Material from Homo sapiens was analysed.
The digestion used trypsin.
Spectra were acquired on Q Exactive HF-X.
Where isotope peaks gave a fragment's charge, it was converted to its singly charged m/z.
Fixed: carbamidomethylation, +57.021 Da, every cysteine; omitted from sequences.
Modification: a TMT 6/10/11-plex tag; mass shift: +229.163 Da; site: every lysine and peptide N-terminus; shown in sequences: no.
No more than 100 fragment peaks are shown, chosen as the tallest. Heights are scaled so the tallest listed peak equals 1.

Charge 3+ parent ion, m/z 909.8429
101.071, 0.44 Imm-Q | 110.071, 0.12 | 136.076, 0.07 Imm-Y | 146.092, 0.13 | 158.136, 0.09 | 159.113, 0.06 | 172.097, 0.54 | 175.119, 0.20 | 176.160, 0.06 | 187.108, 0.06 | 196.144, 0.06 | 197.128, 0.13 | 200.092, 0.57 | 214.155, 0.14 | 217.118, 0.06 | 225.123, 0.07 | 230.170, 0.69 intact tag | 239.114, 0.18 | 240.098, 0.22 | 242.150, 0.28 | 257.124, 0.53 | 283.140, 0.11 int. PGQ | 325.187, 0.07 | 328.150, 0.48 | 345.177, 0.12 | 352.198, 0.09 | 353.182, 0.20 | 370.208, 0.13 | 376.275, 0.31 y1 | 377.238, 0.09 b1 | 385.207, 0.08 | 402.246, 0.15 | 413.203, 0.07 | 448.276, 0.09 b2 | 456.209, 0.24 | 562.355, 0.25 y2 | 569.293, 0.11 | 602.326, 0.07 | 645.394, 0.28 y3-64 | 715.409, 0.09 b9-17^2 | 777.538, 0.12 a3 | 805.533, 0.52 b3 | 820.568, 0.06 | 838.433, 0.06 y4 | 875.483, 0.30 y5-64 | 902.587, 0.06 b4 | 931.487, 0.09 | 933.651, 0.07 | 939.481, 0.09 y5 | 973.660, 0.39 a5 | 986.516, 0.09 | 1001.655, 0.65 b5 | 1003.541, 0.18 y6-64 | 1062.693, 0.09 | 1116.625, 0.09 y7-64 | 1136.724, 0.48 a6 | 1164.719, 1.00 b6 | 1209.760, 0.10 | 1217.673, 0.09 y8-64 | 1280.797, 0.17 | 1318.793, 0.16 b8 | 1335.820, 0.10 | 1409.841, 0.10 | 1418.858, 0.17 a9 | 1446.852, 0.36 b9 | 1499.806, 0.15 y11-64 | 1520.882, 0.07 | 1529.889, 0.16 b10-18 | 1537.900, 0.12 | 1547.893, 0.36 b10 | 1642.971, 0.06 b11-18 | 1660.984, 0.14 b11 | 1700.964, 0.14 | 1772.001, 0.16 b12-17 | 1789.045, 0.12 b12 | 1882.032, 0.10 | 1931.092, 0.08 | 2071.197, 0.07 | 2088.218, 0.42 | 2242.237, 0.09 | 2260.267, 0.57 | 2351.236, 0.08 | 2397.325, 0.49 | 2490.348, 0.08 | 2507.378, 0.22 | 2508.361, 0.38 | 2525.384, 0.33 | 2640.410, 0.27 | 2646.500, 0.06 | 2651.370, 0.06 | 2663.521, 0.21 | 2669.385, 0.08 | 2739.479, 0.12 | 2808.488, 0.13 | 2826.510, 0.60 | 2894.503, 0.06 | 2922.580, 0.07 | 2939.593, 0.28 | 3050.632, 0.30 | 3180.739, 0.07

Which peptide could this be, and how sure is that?
  FAKPVYPGQTLQTEM(+15.99)WK (confidence 99%)

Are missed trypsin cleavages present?
There are none.

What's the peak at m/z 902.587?
m/z 902.587 is assigned as b4, that is, the first 4 residues (FAKP), charge 1+.

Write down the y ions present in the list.
y1, y2, y4 and y5.